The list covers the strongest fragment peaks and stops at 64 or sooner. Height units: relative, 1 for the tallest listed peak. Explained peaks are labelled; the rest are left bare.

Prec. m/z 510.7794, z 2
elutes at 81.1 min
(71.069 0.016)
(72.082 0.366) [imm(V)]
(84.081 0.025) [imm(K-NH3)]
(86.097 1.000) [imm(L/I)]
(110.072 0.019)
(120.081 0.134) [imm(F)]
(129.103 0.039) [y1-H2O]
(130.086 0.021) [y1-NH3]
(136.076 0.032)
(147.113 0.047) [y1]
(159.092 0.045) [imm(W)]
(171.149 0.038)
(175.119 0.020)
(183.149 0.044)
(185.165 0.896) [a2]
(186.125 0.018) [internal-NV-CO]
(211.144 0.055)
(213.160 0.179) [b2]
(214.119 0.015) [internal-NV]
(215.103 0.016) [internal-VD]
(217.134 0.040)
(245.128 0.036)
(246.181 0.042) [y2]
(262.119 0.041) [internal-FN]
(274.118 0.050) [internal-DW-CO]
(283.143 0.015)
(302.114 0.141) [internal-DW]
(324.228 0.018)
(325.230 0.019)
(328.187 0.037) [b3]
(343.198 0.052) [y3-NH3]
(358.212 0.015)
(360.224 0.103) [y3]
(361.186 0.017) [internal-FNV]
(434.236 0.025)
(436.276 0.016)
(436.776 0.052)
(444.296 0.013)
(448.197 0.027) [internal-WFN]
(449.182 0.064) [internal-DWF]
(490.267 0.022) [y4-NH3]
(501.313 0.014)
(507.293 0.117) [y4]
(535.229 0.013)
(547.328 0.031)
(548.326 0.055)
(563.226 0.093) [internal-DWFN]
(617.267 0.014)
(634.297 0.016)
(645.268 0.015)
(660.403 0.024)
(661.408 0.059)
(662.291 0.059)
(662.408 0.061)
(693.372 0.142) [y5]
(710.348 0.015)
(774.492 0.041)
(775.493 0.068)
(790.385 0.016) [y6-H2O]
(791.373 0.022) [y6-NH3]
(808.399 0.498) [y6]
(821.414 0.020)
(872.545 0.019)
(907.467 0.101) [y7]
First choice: LVDWFNVK
Posterior probability: 99%
Mods: none
Neutral mass: 1019.544 Da

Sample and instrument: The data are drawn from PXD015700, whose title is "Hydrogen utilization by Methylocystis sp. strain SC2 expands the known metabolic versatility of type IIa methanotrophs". Organism: Methylocystis hydrogenophila. Conditions of this sample: strain: SC2; material: cells. enzyme=trypsin. MS/MS acquired on Q Exactive.